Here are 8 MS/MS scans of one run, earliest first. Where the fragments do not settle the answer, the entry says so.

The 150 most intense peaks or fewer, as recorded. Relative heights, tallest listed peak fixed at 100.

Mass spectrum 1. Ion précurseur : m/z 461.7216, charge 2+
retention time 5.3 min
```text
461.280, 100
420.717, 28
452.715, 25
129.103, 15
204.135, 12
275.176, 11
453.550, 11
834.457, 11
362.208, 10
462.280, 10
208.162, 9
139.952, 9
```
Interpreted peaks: no assignments
Peptide call: no peptide assigned

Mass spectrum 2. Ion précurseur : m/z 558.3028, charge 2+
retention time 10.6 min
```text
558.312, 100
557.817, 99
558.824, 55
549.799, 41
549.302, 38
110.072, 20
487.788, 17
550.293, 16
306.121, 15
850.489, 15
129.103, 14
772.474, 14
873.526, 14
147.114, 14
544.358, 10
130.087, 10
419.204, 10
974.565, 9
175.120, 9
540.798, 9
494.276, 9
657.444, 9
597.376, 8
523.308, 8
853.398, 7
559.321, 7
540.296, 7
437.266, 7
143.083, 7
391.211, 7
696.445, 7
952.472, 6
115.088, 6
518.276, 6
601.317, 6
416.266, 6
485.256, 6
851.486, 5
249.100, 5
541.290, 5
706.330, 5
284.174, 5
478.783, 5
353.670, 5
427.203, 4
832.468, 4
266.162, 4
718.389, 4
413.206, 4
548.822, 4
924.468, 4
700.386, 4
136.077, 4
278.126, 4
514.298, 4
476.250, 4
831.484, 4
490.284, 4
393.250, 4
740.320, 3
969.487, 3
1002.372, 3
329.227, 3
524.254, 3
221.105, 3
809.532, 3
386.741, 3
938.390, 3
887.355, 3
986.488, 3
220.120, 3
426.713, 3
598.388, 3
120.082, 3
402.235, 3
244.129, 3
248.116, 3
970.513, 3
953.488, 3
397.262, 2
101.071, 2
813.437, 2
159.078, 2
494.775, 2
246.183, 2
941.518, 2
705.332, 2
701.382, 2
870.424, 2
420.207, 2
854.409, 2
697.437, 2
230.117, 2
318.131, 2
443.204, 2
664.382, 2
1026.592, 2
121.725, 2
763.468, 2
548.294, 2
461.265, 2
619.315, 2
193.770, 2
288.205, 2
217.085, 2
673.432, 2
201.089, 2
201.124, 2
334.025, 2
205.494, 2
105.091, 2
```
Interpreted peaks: 549.799 precursor-NH3²⁺, 549.302 precursor-H2O²⁺, 110.072 immonium H, 850.489 y(7), 129.103 y(1)-H2O, 147.114 y(1), 130.087 y(1)-NH3, 419.204 int RDF, 494.276 y(8)²⁺, 853.398 b(7)-NH3, 952.472 b(8)-NH3, 518.276 int VRDF, 485.256 b(8)²⁺, 851.486 y(7) 13C, 249.100 b(2)-NH3, 706.330 b(6)-NH3, 353.670 b(6)-NH3²⁺, 427.203 b(7)-NH3²⁺, 832.468 y(7)-H2O, 476.250 b(8)-H2O²⁺, 393.250 y(3), 969.487 b(8), 426.713 b(7)-H2O²⁺, 120.082 immonium F, 248.116 b(2)-H2O, 970.513 y(8)-NH3, 101.071 a(1), 494.775 y(8)²⁺ 13C, 246.183 y(2), 705.332 b(6)-H2O, 870.424 b(7), 420.207 int RDF 13C, 664.382 y(5)
Peptide call: QHSVRDFVK
Conf.: 0.85
Bonds covered: 6 of 8
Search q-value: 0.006
Apparently also in the isolation window: AATTDIKQLR (2+), giving 143.083 b(2), 175.120 y(1), 244.129 b(3), 288.205 y(2), 416.266 y(3), 544.358 y(4), 657.444 y(5), 772.474 y(6), 873.526 y(7), 974.565 y(8)

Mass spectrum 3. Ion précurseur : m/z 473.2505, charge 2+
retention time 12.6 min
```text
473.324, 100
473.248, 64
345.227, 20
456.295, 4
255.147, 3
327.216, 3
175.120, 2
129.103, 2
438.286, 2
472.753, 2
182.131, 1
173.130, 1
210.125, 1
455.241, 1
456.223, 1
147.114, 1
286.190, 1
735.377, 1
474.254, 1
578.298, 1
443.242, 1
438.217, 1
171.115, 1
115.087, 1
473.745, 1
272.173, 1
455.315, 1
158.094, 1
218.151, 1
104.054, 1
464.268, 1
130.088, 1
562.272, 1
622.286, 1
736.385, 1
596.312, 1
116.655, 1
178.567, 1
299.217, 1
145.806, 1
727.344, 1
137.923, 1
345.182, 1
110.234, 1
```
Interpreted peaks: no assignments
Peptide call: unidentified

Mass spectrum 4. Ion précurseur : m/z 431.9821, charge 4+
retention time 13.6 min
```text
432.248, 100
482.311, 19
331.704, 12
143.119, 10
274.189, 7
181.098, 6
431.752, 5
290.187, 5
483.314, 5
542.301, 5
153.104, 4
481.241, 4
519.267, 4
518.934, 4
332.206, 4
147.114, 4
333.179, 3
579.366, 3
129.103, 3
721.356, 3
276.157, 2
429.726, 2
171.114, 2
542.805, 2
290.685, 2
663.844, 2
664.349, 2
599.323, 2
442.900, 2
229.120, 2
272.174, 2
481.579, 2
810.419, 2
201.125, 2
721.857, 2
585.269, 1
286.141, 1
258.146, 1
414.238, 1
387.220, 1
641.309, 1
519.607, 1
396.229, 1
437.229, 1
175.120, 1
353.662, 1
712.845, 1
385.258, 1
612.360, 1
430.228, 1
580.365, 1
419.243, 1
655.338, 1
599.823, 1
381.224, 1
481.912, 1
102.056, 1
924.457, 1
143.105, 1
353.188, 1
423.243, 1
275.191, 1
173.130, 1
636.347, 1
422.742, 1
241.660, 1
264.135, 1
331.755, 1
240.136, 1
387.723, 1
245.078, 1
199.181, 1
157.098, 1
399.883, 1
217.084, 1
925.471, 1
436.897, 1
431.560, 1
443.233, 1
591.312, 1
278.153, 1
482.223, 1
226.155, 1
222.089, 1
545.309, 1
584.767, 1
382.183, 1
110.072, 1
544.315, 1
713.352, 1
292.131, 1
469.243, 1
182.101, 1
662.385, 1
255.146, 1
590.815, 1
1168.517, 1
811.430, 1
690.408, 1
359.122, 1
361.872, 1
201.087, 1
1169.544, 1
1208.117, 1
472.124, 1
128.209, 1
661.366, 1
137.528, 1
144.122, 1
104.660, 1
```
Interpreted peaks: 143.119 a(2), 274.189 y(2), 542.301 y(9)²⁺, 153.104 b(2)-H2O, 481.241 y(12)³⁺, 519.267 y(13)³⁺ 13C, 518.934 y(13)³⁺, 721.356 y(12)²⁺, 429.726 y(7)²⁺, 171.114 b(2), 542.805 y(9)²⁺ 13C, 663.844 y(11)²⁺, 664.349 y(11)²⁺ 13C, 599.323 y(10)²⁺, 442.900 y(11)³⁺, 481.579 y(12)³⁺ 13C, 721.857 y(12)²⁺ 13C, 585.269 int PSRED, 175.120 y(1), 712.845 y(12)-NH3²⁺, 430.228 y(7)²⁺ 13C, 655.338 y(11)-NH3²⁺, 599.823 y(10)²⁺ 13C, 481.912 y(12)³⁺ 13C2, 102.056 immonium E, 275.191 y(2) 13C, 399.883 y(10)³⁺, 443.233 y(11)³⁺ 13C, 591.312 y(10)-NH3²⁺ 13C, 713.352 y(12)-NH3²⁺ 13C, 469.243 int ENPK, 590.815 y(10)-NH3²⁺, 359.122 int DEN, 361.872 y(9)³⁺, 144.122 a(2) 13C
Peptide call: GLLDENPKPSREDVR
Conf.: 0.95
Bonds covered: 8 of 14
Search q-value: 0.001

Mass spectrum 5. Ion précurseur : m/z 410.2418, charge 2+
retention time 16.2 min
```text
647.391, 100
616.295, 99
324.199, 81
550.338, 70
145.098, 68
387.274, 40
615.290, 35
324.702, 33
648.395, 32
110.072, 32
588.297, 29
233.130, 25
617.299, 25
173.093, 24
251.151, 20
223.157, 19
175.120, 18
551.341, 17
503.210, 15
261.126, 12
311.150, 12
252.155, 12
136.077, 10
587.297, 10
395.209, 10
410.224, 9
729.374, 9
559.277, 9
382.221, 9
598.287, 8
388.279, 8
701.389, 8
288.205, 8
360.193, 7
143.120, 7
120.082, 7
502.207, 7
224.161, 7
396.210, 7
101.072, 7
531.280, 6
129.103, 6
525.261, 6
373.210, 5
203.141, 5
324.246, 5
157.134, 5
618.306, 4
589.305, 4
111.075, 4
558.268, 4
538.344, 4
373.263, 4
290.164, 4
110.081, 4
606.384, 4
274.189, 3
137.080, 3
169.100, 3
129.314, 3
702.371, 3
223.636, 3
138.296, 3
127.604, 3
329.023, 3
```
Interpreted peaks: 647.391 y(5), 324.199 y(5)²⁺, 550.338 y(4), 145.098 a(2), 387.274 y(3), 324.702 y(5)²⁺ 13C, 648.395 y(5) 13C, 233.130 int PY-CO, 173.093 b(2), 175.120 y(1), 551.341 y(4) 13C, 261.126 int PY, 136.077 immonium Y, 388.279 y(3) 13C, 288.205 y(2), 360.193 int PYV, 169.100 int AP
Peptide call: TAPYVLR
Conf.: 0.90
Bonds covered: 5 of 6
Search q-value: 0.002

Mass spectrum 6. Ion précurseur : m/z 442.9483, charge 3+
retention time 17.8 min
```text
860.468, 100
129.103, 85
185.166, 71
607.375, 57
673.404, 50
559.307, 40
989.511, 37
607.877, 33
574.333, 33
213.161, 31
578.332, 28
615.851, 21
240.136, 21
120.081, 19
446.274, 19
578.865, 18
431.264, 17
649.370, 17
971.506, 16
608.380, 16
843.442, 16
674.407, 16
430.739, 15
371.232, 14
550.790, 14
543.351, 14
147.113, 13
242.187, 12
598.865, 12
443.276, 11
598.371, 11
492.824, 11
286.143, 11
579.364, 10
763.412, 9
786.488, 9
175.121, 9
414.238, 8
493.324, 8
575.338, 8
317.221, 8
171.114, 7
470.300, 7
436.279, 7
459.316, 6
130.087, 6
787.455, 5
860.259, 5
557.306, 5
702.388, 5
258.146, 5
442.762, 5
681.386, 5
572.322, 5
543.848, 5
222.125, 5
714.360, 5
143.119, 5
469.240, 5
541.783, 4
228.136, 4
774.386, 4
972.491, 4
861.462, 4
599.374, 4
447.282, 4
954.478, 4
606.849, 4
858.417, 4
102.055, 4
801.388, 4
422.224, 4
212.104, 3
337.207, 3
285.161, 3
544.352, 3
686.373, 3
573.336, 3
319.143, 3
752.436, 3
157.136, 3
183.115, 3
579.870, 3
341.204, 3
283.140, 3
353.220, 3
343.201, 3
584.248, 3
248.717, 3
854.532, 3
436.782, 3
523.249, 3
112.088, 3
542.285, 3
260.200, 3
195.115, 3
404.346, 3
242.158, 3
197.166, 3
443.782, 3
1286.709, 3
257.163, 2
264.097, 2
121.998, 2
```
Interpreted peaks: 607.375 y(11)²⁺, 607.877 y(11)²⁺ 13C, 578.865 y(10)²⁺, 608.380 y(11)²⁺ 13C2, 543.351 y(9)²⁺, 598.865 y(11)-NH3²⁺, 598.371 y(11)-H2O²⁺, 492.824 y(8)²⁺, 579.364 y(10)²⁺ 13C, 175.121 y(1), 493.324 y(8)²⁺ 13C, 171.114 b(2), 436.279 y(7)²⁺, 459.316 y(3), 543.848 y(9)²⁺ 13C, 143.119 a(2), 544.352 y(9)²⁺ 13C2, 579.870 y(10)²⁺ 13C2, 343.201 b(4), 854.532 y(7)-NH3, 436.782 y(7)²⁺ 13C, 112.088 immonium R-NH3
Peptide call: LGATLAIIDKRR
Conf.: 0.98
Bonds covered: 7 of 11
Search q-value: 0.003

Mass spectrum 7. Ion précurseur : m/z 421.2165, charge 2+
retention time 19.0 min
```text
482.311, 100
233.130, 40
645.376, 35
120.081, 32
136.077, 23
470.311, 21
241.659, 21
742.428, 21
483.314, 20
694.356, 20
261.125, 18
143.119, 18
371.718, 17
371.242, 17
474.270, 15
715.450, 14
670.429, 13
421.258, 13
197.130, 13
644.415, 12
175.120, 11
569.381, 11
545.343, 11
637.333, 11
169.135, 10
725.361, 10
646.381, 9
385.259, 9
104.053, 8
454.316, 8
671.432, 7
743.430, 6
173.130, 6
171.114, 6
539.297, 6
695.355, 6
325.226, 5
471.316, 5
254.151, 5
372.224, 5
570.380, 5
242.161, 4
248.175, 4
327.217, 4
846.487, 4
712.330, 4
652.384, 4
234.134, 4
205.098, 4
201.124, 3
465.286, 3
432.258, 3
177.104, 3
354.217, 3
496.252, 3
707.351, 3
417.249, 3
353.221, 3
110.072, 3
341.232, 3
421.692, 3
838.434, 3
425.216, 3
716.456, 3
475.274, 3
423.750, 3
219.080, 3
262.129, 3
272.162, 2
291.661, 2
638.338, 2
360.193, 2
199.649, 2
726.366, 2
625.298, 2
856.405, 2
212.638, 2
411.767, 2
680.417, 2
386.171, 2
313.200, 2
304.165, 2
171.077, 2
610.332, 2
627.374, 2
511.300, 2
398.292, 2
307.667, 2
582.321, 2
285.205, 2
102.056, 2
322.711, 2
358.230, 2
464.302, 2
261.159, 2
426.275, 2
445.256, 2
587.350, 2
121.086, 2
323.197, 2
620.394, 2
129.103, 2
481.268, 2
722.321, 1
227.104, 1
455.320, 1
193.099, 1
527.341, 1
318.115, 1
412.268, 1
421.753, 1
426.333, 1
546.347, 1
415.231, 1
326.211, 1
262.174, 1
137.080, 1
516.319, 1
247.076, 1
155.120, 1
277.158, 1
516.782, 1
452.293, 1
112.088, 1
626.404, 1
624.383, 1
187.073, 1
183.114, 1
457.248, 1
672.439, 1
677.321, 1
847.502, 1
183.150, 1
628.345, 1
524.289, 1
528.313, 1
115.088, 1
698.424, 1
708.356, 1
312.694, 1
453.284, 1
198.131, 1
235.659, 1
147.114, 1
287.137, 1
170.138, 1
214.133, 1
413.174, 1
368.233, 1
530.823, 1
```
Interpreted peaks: 120.081 immonium F, 136.077 immonium Y, 694.356 y(6), 474.270 y(4), 175.120 y(1), 637.333 y(5), 695.355 y(6) 13C, 205.098 b(2), 177.104 a(2), 417.249 y(3), 475.274 y(4) 13C, 638.338 y(5) 13C, 304.165 y(2), 102.056 immonium E, 121.086 immonium F 13C, 137.080 immonium Y 13C, 112.088 immonium R-NH3, 457.248 y(4)-NH3, 287.137 y(2)-NH3
Peptide call: FGYGIER
Conf.: 0.90
Bonds covered: 6 of 6
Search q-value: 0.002
Apparently also in the isolation window: LGRVPEADMAVIREK (4+), giving 147.114 y(1), 171.114 b(2), 327.217 b(3), 432.258 y(3), 545.343 y(4), 644.415 y(5), 652.384 b(6), 715.450 y(6), 846.487 y(7)

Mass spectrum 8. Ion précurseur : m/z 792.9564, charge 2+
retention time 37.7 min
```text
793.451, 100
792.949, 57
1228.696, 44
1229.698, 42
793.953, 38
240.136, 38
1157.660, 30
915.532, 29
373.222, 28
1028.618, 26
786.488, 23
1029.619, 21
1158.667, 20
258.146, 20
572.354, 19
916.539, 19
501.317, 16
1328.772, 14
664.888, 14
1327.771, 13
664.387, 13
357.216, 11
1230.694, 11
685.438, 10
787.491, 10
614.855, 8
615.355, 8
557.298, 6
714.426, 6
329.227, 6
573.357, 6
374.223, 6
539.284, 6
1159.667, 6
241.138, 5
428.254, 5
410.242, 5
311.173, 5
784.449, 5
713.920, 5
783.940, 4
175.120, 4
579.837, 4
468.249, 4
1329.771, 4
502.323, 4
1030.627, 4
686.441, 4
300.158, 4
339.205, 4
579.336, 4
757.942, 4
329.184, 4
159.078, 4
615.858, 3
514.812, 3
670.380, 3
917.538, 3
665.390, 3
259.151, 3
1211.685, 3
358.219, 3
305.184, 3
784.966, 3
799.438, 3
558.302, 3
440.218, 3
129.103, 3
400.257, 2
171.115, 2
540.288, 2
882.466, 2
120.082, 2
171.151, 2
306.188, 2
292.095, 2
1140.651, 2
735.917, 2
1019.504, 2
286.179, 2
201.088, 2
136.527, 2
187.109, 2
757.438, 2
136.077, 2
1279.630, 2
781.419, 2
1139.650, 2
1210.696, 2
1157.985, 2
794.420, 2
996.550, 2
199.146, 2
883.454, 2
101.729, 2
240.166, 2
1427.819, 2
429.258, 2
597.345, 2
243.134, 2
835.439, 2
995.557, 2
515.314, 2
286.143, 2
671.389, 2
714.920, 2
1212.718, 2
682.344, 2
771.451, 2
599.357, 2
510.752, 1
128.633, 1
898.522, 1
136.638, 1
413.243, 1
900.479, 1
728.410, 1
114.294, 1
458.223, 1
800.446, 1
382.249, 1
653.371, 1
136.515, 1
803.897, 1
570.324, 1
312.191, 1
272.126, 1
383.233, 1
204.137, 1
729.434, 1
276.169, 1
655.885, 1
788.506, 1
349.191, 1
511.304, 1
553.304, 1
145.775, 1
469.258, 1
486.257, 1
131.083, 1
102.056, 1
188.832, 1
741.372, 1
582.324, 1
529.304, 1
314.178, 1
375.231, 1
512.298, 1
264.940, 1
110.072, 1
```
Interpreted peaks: no assignments
Peptide call: not identified

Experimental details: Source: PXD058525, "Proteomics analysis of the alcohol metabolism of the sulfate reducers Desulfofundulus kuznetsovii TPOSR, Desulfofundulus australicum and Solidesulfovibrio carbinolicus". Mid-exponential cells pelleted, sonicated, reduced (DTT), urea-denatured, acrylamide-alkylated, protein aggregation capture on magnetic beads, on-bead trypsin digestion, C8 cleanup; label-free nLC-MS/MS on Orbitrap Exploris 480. Recorded for this sample: material: cells; genotype: wild type; treatment: electron donor: ethanol; dose: 20 mM; medium: sulfate basal medium with cobalt and vitamin B12; time: mid-exponential phase. Digested with trypsin. Instrument and fragmentation method: Orbitrap Exploris 480, HCD.